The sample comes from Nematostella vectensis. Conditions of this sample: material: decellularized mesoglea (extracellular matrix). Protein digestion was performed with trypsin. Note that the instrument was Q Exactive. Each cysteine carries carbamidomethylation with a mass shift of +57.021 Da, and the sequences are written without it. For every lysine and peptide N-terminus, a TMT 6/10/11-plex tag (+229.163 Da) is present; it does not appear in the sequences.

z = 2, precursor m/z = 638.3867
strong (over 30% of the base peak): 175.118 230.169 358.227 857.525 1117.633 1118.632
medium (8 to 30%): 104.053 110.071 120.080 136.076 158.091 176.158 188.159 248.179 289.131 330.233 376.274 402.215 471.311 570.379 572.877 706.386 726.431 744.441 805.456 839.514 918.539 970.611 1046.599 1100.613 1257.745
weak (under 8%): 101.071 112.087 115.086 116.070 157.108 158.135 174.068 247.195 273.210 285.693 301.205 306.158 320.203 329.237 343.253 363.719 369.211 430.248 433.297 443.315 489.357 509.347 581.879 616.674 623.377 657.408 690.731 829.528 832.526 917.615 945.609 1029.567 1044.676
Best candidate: QIVSSIIMR
Certainty: 0.99
Chemical formula: C53[13C]4H103N14[15N]O15S
Calculated mass: 1274.7583 Da
Error: +0.4 ppm
Intensity explained: 53%
Backbone bonds with an ion: 8 of 8
From protein: VWFA domain-containing protein (NEMVEDRAFT_v1g207953, A7S7E3)
Taxon: Nematostella vectensis
Measured neutral mass: 1274.759 Da
Assigned peaks: Q immonium (101.071); M immonium (104.053); R-NH3 immonium (112.087); y1-H2O (157.108); y1-NH3 (158.091); y1 (175.118); tag ion (230.169); y2-NH3 (289.131); y2 (306.158); a1 (330.233); b1 (358.227); y3-NH3 (402.215); a2 (443.315); b2 (471.311); b3 (570.379); b4 (657.408); y6 (706.386); b5-H2O (726.431); b5 (744.441); y7 (805.456); a6 (829.528); b6-H2O (839.514); b6 (857.525); y8 (918.539); b7 (970.611)